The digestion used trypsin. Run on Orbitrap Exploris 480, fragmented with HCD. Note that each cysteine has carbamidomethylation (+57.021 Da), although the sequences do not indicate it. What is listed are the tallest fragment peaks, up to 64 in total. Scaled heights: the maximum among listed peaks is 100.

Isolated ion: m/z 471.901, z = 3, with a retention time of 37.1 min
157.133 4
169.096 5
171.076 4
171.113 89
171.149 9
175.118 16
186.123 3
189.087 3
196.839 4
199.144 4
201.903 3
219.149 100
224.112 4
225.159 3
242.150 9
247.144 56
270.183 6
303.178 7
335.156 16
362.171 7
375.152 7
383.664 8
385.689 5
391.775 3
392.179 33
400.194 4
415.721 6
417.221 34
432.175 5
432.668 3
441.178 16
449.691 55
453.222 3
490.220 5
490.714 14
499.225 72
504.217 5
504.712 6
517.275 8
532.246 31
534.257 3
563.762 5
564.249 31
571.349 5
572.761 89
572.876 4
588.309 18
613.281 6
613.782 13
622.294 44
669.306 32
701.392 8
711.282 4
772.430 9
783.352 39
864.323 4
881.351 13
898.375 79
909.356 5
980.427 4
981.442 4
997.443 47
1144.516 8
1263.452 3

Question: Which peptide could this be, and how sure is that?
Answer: AVVFVDNHDNQR
Estimated confidence: firm, 99%

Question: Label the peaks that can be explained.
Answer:
y1 175.118
y2 303.178
y3 417.221
y4 532.246
y5 669.306
y5(2+) 335.156
y6 783.352
y6(2+) 392.179
y7 898.375
y7(2+) 449.691
y8 997.443
y8(2+) 499.225
y9 1144.516
y9(2+) 572.761
y10(2+) 622.294
b2 171.113
b3 270.183
y3-NH3 400.194
y6-NH3(2+) 383.664
y7-NH3 881.351
y7-NH3(2+) 441.178
y8-NH3 980.427
y8-H2O(2+) 490.220
y8-NH3(2+) 490.714
y9-NH3(2+) 564.249
y10-NH3(2+) 613.782
internal VV-CO 171.149
internal VV 199.144
internal VF-CO 219.149
internal VF 247.144
internal FVD 362.171

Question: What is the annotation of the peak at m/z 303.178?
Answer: At m/z 303.178: y2, corresponding to the last 2 residues (QR), charge 1+.

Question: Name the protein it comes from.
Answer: Alpha-amylase (RvY_15491-1, A0A1D1VYC6, Ramazzottius varieornatus), residues 307 to 318.